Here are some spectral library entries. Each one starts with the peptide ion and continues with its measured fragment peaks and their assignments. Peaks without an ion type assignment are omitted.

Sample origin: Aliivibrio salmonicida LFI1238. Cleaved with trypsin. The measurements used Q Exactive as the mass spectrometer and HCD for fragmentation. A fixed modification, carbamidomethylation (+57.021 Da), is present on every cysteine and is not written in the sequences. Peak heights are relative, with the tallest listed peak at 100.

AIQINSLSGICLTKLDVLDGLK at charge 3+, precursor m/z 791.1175
185.1285 | 65 "b2"
240.1342 | 16 "internal LSG-18"
258.1445 | 17 "internal LSG"
260.1966 | 39 "y2"
286.1389 | 18 "internal LDG"
297.1556 | 18 "internal INS-18"
313.1868 | 100 "b3"
315.1655 | 19 "internal INS"
317.2182 | 59 "y3"
328.1861 | 41 "internal LDV"
371.2280 | 25 "internal LSGI"
432.2458 | 21 "y4"
644.3998 | 20 "y6"
759.4248 | 19 "y7"
816.4577 | 43 "y15(2+)"
864.4899 | 26 "y16-17(2+)"
872.5139 | 23 "y8"
872.9996 | 22 "y16(2+)"
873.5085 | 26 "y16(2+) M+1"
916.5156 | 18 "y17(2+)"
973.5334 | 40 "y18(2+)"
1030.0757 | 23 "y19(2+)"
1101.6603 | 30 "y10"
1214.7373 | 17 "y11"
1374.7638 | 33 "y12"
1631.9070 | 19 "y15"
Estimated probability: 0.99

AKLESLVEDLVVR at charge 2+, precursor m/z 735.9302
102.0551 | 5 "immonium E"
173.1284 | 5 "internal SL-28"
175.1188 | 42 "y1"
183.1127 | 16 "b2-17"
200.1391 | 100 "b2"
201.1233 | 8 "internal SL"
215.1388 | 14 "internal LE-28"
229.1180 | 5 "internal VE"
243.1335 | 19 "internal LE"
257.1598 | 7 "y2-17"
274.1870 | 11 "y2"
295.2124 | 45 "b3-18"
296.1964 | 8 "b3-17"
312.1550 | 11 "internal LES-18"
313.2229 | 39 "b3"
330.1653 | 11 "internal LES"
371.2280 | 6 "b7(2+)"
373.2551 | 8 "y3"
425.2386 | 5 "b4-17"
442.2657 | 10 "b4"
486.3394 | 51 "y4"
529.2968 | 6 "b5"
601.3662 | 23 "y5"
642.3801 | 6 "b6"
700.4082 | 11 "y12(2+)"
730.4084 | 40 "y6"
829.4767 | 64 "y7"
942.5601 | 35 "y8"
1029.5924 | 73 "y9"
1140.6244 | 8 "y10-18"
1158.6357 | 57 "y10"
1271.7195 | 61 "y11"
Estimated probability: 0.99

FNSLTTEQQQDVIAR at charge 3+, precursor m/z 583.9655
158.0925 | 19 "y1-17"
175.1190 | 93 "y1"
245.0922 | 21 "b2-17"
246.1561 | 57 "y2"
262.1184 | 48 "b2"
331.1404 | 36 "b3-18"
349.1508 | 34 "b3"
359.2401 | 83 "y3"
406.2266 | 20 "y7-18(2+)"
458.3087 | 80 "y4"
573.3356 | 100 "y5"
684.3683 | 21 "y6-17"
701.3947 | 78 "y6"
812.4280 | 23 "y7-17"
829.4525 | 44 "y7"
957.5137 | 18 "y8"
Estimated probability: 0.99

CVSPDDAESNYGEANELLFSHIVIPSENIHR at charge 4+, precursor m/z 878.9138
244.0924 | 5 "internal NE"
258.1081 | 6 "internal GEA"
260.1059 | 21 "b2"
300.1187 | 3 "internal SPD"
312.1771 | 5 "y2"
328.1136 | 15 "internal PDD"
338.1821 | 4 "internal SHI"
347.1379 | 24 "b3"
357.1762 | 5 "internal NEL"
372.1669 | 5 "internal FSH"
399.1501 | 7 "internal PDDA"
415.1450 | 10 "internal SPDD"
426.7195 | 15 "y7(2+)"
485.2509 | 5 "internal LFSH"
528.1932 | 11 "internal PDDAE"
539.3054 | 9 "y4"
559.2173 | 4 "b5"
615.2260 | 10 "internal PDDAES"
656.2354 | 4 "b6-18"
668.3459 | 4 "y5"
674.2441 | 12 "b6"
727.2706 | 6 "b7-18"
745.2802 | 11 "b7"
755.3792 | 8 "y6"
831.4606 | 5 "y14(2+)"
835.4067 | 4 "y7-17"
852.4313 | 100 "y7"
856.3141 | 4 "b8-18"
874.3251 | 9 "b8"
888.0004 | 5 "y15(2+)"
943.3440 | 5 "b9-18"
965.5159 | 26 "y8"
1009.5425 | 7 "y17(2+)"
1045.0623 | 11 "y18(2+)"
1057.3875 | 4 "b10-18"
1064.5846 | 38 "y9"
1075.3995 | 7 "b10"
1109.5850 | 4 "y19(2+)"
1110.0830 | 7 "y19(2+) M+1"
1129.5878 | 5 "y20-17(2+)"
1138.0950 | 23 "y20(2+)"
1177.6686 | 16 "y10"
1219.6266 | 6 "y21(2+)"
1314.7289 | 11 "y11"
1401.7583 | 13 "y12"
1548.8276 | 10 "y13"
1661.9204 | 4 "y14"
Estimated probability: 0.99